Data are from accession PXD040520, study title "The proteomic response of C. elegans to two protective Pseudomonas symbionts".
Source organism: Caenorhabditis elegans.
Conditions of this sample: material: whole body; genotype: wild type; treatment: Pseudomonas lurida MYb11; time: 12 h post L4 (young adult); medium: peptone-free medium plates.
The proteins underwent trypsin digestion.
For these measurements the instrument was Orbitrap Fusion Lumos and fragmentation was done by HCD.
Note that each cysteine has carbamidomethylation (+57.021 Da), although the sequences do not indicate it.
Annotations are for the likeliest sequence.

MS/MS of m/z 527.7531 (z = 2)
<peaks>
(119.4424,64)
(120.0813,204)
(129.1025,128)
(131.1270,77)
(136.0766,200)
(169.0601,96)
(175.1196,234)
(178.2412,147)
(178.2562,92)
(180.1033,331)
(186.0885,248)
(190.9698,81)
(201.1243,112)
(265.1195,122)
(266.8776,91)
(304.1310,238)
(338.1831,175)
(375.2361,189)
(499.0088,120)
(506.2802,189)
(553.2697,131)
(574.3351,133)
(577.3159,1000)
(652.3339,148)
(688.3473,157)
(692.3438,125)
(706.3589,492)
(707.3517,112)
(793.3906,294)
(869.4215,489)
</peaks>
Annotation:
| m/z | ion |
|---|---|
| 136.0766 | immonium Y |
| 169.0601 | b2-NH3 |
| 175.1196 | y1 |
| 186.0885 | b2 |
| 201.1243 | SI internal |
| 375.2361 | y3 |
| 506.2802 | y4 |
| 577.3159 | y5 |
| 688.3473 | y6-H2O |
| 706.3589 | y6 |
| 869.4215 | y7 |
Sequence: ANYEAMSIR
Assignment confidence: confident, 99%
Modified residues: none
Elemental formula: C44H71N13O15S
Backbone bonds with an ion: 6 of 8
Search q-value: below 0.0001
From protein: Intermediate filament protein ifc-1 (ifc-1, O45168)
Taxon: Caenorhabditis elegans